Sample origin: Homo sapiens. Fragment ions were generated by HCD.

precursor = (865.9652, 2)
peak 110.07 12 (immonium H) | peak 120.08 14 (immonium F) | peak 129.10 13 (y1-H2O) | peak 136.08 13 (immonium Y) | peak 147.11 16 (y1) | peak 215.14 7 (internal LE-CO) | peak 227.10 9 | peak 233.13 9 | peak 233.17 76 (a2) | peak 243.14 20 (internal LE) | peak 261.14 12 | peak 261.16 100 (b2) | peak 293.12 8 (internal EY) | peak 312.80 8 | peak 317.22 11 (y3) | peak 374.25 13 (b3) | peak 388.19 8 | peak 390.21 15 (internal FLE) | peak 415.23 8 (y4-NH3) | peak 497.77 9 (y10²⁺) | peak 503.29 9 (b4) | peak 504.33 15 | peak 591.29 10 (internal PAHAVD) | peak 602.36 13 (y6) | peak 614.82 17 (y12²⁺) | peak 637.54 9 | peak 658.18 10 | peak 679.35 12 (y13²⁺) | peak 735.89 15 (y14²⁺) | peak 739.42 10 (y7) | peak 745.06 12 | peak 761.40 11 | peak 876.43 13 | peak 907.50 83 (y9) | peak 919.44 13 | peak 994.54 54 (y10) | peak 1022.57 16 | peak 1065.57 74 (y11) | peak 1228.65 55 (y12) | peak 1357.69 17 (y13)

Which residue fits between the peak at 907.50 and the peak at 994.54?
The peaks are 87.04 apart, matching serine (S) with residue mass 87.03.

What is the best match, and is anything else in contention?
  IFLEYASPAHAVDAVK [0.99]

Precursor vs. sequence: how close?
With a calculated m/z of 865.9592, the error comes to +6.9 ppm.

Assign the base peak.
The peak at m/z 261.16 belongs to b2, i.e. the first 2 residues (IF), charge 1+.